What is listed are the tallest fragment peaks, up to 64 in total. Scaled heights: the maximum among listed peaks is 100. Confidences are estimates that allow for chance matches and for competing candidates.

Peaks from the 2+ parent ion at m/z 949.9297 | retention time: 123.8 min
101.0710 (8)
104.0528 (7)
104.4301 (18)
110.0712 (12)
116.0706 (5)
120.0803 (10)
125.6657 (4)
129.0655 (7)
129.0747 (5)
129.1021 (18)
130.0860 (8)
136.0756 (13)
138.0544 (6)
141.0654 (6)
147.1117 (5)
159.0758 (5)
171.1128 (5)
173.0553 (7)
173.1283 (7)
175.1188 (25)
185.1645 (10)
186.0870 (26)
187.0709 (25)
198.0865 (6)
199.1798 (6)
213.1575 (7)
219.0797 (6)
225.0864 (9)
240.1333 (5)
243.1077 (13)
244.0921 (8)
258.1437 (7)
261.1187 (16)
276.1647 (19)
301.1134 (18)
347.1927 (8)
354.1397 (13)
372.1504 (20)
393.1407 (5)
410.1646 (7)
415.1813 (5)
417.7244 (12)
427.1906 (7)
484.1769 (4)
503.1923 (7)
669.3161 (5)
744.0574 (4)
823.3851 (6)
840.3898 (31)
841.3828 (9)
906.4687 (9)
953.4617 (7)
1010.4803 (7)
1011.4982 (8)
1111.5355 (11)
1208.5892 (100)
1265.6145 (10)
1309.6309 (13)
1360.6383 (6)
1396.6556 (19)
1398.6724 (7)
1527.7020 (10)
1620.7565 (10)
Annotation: {"175.1188": "y1", "276.1647": "y2", "669.3161": "y5", "840.3898": "y7", "953.4617": "y8", "1010.4803": "y9", "1111.5355": "y10", "1208.5892": "y11", "1309.6309": "y12", "1396.6556": "y13", "1527.7020": "y14", "187.0709": "b2", "244.0921": "b3", "372.1504": "b4", "503.1923": "b5", "354.1397": "b4-H2O", "159.0758": "a2", "171.1128": "internal GI", "173.0553": "internal DG", "186.0870": "internal GQ", "219.0797": "internal MS", "301.1134": "internal DGQ", "101.0710": "Q immonium", "104.0528": "M immonium", "136.0756": "Y immonium"}
Leading candidate: ADGQMSTPTGIGNYTETR
Certainty: 0.99
PTMs: none | Formula: C77H123N23O31S | Error: -1.5 ppm | Cleavages seen: 13 of 17 | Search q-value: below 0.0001 | Source protein: TonB-dependent vitamin B12 receptor (L490_4280, A0ABR4RIZ5) | Species: Bordetella bronchiseptica | Observed mass: 1897.845 Da | Order not shown by the fragments: A1-D2, G12-N13, Y14-E16

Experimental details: The biological material was derived from Bordetella bronchiseptica. Sample conditions: material: cells; medium: Stainer-Scholte medium. The protein sample was treated with trypsin for digestion. Instrument used: Q Exactive.